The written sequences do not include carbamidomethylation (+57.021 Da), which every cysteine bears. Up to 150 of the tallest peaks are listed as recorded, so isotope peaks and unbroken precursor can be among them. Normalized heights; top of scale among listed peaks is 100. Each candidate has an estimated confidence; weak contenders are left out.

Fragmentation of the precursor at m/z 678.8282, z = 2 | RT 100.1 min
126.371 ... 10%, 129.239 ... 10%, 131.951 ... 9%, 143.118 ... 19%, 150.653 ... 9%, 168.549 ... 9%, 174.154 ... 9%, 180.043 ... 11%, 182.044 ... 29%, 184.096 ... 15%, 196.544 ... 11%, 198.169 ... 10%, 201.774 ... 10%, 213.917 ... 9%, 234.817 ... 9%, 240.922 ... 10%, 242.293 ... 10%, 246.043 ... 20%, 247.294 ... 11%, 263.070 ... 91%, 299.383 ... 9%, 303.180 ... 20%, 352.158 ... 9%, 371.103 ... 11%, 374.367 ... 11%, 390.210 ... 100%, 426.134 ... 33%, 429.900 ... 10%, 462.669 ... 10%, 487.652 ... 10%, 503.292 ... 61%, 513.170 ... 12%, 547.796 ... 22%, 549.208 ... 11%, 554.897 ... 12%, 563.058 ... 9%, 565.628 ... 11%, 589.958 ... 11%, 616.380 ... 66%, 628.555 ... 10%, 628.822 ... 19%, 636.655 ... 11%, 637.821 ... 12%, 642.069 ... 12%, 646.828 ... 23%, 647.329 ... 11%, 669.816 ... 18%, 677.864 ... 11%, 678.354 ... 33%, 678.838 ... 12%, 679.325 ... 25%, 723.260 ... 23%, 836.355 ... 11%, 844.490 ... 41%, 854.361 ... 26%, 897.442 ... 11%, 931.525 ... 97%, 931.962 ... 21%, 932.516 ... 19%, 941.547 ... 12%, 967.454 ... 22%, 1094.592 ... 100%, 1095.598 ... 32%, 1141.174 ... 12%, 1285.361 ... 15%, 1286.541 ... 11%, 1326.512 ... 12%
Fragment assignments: 303.180 y2 +QR, 390.210 y3 +S, 503.292 y4 +I, 616.380 y5 +L, 844.490 y6 +K[Succinyl], 931.525 y7 +S, 1094.592 y8 +Y, 547.796 y8^2+, 263.070 b2 +DM[Oxidation], 426.134 b3 +Y, 513.170 b4 +S, 854.361 b6 +K[Succinyl]L, 967.454 b7 +I, 723.260 b5-H2O, 836.355 b6-H2O, 646.828 precursor-CH4SO^2+, 669.816 precursor-H2O^2+, 647.329 precursor-CH4SO^2+ iso1, 1095.598 y8 iso1
Candidate: DM[Oxidation]YSK[Succinyl]LISQR
Probability correct: 90%
Molecular formula: C57H93N15O21S | Monoisotopic mass: 1355.6391 Da | Error: +2.0 ppm | Share of listed intensity explained: 57% | Protein: Altered inheritance of mitochondria protein 41, mitochondrial (AIM41, Q12032) | Protein's organism: Saccharomyces cerevisiae | Measured neutral mass: 1355.642 Da

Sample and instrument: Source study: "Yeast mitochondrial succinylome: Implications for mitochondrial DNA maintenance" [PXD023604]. Material from Saccharomyces cerevisiae was analysed. Experimental condition: material: mitochondria (mitoplasts); genotype: wild type; extract: anti-succinyllysine enrichment. Protein digestion was performed with trypsin. Fragmentation by HCD; spectra measured on LTQ Orbitrap Elite.